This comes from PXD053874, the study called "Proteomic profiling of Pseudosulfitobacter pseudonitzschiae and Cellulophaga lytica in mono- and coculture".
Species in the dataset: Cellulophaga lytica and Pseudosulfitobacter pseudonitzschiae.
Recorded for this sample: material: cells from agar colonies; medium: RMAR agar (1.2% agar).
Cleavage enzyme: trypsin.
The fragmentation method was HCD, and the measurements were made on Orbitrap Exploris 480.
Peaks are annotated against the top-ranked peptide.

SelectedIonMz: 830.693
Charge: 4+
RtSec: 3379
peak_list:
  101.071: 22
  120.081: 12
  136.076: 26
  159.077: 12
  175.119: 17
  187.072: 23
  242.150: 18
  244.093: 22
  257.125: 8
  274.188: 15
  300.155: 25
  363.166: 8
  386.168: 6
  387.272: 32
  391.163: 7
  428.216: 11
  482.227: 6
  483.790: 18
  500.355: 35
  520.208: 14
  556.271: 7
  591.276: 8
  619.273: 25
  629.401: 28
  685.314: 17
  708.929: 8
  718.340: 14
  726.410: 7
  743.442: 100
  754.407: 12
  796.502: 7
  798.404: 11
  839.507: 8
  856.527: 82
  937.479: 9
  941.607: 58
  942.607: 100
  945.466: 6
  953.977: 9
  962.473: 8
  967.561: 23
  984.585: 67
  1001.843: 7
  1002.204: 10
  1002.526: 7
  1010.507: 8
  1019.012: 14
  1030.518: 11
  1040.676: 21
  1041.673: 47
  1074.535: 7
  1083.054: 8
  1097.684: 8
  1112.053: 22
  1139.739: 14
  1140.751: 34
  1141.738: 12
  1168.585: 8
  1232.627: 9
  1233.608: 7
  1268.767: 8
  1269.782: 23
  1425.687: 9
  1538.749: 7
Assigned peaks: 743.442 y6, 856.527 y7, 984.585 y8, 500.355 y4, 387.272 y3, 629.401 y5, 136.076 Y immonium, 300.155 b3, 967.561 y8-17, 187.072 b2, 1112.053 b19^2, 244.093 int NE, 101.071 Q immonium, 483.790 y8-18^2, 242.150 int IQ, 685.314 b6, 175.119 y1, 274.188 y2, 120.081 F immonium, 159.077 a2, 798.404 b7, 1030.518 b18^2, 428.216 b4, 1232.627 b21^2, 937.479 b16^2, 1168.585 b20^2, 257.125 int QQ, 839.507 y7-17, 726.410 y6-17, 556.271 b5, 386.168 int QQE, 945.466 b8
Sequence: DAIQQEIFDETKKIVDGEYIQLNEILVR
Confidence: 99%
Other contenders: -
Modifications: none
Molecular formula: C148H239N37O49
Calculated monoisotopic mass: 3318.7347 Da
Explained intensity: 57%
Bond coverage: 18 of 27
Source protein: Band 7 protein (Celly_2960, F0RCP5)
Species: Cellulophaga lytica
Measured neutral mass: 3318.743 Da